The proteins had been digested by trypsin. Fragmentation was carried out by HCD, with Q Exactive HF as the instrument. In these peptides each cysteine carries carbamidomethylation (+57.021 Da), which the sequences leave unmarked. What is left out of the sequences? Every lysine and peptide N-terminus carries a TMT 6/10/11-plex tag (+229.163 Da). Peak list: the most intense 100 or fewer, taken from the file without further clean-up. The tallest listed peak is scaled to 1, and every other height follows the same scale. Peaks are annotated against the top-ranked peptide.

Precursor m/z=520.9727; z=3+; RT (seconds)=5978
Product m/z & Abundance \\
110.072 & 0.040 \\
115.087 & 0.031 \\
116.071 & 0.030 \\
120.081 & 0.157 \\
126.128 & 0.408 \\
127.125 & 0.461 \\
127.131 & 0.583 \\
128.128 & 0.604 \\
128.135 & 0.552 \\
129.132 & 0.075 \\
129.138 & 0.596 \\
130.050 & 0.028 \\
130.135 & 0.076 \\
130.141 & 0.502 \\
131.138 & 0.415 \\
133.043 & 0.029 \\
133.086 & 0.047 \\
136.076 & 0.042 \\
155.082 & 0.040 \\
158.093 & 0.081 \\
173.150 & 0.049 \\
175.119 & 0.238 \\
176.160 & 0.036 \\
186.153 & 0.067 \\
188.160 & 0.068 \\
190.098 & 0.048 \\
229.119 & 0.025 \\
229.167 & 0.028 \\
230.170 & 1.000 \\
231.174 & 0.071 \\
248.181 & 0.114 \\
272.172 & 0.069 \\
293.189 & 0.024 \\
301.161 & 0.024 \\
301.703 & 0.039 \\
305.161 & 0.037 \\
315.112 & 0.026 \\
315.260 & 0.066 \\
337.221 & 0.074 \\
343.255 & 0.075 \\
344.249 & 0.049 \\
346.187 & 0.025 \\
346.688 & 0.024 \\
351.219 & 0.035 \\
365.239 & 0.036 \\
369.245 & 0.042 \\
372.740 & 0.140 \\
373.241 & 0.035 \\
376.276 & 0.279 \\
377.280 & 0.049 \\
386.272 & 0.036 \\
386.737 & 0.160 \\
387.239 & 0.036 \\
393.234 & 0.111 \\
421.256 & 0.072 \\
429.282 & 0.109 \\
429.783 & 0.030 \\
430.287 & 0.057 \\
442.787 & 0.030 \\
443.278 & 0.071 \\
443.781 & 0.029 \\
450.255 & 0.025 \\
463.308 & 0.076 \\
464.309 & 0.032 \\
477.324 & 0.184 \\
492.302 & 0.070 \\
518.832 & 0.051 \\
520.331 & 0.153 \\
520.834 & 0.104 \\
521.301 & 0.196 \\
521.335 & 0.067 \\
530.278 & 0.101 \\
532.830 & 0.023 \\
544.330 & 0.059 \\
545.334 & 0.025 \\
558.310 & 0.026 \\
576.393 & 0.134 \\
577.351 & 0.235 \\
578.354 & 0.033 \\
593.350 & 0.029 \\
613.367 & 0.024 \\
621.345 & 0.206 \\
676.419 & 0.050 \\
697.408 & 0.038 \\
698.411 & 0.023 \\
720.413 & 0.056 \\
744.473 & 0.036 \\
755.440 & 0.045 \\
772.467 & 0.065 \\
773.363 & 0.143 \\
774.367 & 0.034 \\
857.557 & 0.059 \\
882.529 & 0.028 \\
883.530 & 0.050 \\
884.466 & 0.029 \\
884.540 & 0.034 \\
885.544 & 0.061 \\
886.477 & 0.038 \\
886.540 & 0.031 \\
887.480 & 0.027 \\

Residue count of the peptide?
A total of 11 residues.

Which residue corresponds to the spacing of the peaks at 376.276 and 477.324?
The observed gap, 101.048, agrees with the residue mass of threonine (T), 101.048.

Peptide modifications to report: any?
No, none to report.

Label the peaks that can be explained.
y1 +K 376.28
y2 +T 477.32
y3 +V 576.39
b3 +AND 530.28
b6 +AGD 773.36
intact tag 230.17
reporter ion 126.13
reporter ion 127.13
reporter ion 127.13
reporter ion 128.13
reporter ion 128.14
reporter ion 129.13
reporter ion 129.14
reporter ion 130.14
reporter ion 130.14
reporter ion 131.14
intact tag 13C 231.17
y1 13C 377.28
b6 13C 774.37

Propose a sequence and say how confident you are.
ANDAGDLVVTK [secure, 99%]
Likely interfering peptide: RPFAAIVGGSK/3 at m/z 520.99, with y2 463.31, y3 520.33, y4 577.35, y5 676.42, b5 772.47